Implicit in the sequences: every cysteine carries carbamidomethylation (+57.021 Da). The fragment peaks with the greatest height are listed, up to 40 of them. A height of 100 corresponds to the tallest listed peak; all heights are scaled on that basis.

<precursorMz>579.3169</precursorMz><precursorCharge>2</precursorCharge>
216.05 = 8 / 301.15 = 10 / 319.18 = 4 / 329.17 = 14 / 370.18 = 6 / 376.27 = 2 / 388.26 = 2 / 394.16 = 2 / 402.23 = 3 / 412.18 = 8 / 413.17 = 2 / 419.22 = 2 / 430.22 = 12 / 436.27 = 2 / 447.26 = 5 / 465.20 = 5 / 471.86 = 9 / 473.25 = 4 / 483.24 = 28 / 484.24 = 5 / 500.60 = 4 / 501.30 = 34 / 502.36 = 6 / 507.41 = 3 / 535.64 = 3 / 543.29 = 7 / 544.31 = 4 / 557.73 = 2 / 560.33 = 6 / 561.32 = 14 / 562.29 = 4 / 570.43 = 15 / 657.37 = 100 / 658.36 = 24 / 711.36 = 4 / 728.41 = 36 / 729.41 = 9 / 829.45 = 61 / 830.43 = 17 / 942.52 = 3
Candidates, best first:
  SGAITAPLGSQR: very high, 99%
Modified residues: none | Formula: C48H84N16O17 | Theoretical neutral mass: 1156.6200 Da | Mass error: -0.7 ppm | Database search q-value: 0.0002 | Protein match: DNA translocase FtsK (ftsK, P9WNA3) | Residues: 586-597 | Organism: Mycobacterium tuberculosis | Order not shown by the fragments: S1-G2, G9-R12
Peak assignments:
657.37  y(6)
829.45  y(8)
728.41  y(7)
501.30  b(6)
483.24  b(6)-H2O
658.36  y(6) iso1
830.43  y(8) iso1
570.43  parent-H2O 2+
329.17  b(4)
430.22  b(5)
301.15  a(4)
729.41  y(7) iso1
471.86  y(9) 2+
412.18  b(5)-H2O
216.05  b(3)
543.29  y(5)-NH3
502.36  b(6) iso1
560.33  y(5)
447.26  y(4)
484.24  b(6)-H2O iso1
473.25  a(6)
942.52  y(9)
507.41  y(10) 2+
402.23  a(5)

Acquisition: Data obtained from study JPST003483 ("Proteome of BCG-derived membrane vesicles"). Taxon: Mycobacterium tuberculosis variant bovis BCG. The proteomes of membrane vesicles (extracellular vesicles) from Mycobacterium bovis BCG were compared between two culture conditions: static culture in Sauton's medium, used for vaccine production, and planktonic culture in Mueller-Hinton II broth. Two samples came from each condition. Sample details: strain: BCG; material: membrane vesicles; extract: SDS-PAGE in-gel tryptic digest. The digesting enzyme was trypsin. Recorded on LTQ Orbitrap Velos Pro. Fragments were measured at unit resolution, so match them within 0.5 m/z.